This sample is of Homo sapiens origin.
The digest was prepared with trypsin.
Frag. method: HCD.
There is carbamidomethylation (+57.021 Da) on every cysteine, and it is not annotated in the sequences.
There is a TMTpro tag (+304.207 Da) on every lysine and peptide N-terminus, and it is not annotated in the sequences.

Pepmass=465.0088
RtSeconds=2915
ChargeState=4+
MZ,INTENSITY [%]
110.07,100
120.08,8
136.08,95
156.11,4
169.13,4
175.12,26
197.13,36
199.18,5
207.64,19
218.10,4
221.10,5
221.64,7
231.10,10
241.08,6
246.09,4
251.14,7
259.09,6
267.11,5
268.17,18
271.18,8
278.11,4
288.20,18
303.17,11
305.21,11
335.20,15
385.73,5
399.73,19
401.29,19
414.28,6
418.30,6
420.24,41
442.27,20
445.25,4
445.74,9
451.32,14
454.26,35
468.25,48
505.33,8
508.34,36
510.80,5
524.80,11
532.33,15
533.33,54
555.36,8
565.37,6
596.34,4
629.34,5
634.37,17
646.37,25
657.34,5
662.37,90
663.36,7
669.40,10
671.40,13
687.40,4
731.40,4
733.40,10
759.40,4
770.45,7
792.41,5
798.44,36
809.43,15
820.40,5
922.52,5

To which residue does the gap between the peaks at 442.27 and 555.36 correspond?
Between the peaks lies a gap of 113.09, matching leucine or isoleucine (L/I), for which the residue mass is 113.08.

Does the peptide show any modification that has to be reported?
None to report.

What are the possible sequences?
HLNEHLYNMIIR (99%)

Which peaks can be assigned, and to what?
imm(H) = 110.07 | imm(Y) = 136.08 | b5(2+) = 468.25 | b4 = 798.44 | y1 = 175.12 | y5 = 646.37 | b1 = 442.27 | y3 = 401.29 | b4(2+) = 399.73 | y2 = 288.20 | b3(2+) = 335.20 | y6 = 809.43 | y4 = 532.33 | whole tag = 305.21 | b6(2+) = 524.80 | b3 = 669.40 | y2-NH3 = 271.18 | b2 = 555.36 | b1(2+) = 221.64 | a4 = 770.45 | a1 = 414.28 | y5-NH3 = 629.34 | y7 = 922.52 | y6-NH3 = 792.41 | internal-EH = 267.11 | internal-NM = 246.09 | internal-YN = 278.11 | internal-NM-CO = 218.10

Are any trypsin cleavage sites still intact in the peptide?
No, none.